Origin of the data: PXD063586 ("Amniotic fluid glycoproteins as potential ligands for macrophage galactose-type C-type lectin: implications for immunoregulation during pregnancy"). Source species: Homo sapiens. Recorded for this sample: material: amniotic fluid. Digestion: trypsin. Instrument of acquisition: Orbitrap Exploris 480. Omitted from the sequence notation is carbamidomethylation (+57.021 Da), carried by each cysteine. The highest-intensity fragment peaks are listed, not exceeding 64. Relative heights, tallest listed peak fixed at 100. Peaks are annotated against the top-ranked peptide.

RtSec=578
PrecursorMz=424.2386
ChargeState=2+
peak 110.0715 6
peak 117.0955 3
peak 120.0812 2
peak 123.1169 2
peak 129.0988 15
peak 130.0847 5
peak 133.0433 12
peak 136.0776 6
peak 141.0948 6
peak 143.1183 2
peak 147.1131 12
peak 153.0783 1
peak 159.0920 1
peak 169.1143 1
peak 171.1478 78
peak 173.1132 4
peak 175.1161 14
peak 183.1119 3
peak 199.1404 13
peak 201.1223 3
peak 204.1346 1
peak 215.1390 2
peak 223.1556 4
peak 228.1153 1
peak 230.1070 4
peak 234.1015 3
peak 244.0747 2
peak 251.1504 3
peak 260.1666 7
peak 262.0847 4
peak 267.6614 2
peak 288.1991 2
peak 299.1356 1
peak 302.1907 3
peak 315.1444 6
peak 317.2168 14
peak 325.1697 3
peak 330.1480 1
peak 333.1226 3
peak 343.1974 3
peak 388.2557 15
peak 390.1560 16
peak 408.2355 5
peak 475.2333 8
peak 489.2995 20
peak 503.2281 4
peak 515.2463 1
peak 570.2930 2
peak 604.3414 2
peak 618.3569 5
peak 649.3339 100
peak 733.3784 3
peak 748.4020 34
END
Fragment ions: 130.08 y(1)-NH3 | 133.04 C(cam) immonium | 147.11 y(1) | 171.15 a(2) | 199.14 b(2) | 244.07 int(CT-H2O) | 262.08 int(CT) | 317.22 y(3) | 325.17 y(6)²⁺ | 333.12 int(CTA) | 343.20 int(TAGL) | 388.26 y(4) | 489.30 y(5) | 649.33 y(6) | 748.40 y(7)
Best hit: VVCTAGLK (0.99)
Modifications: only the fixed ones
Elemental formula: C36H66N10O11S
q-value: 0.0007
Organism: Homo sapiens
Neutral mass: 846.463 Da
Order not fixed by the main ion series: G6-L7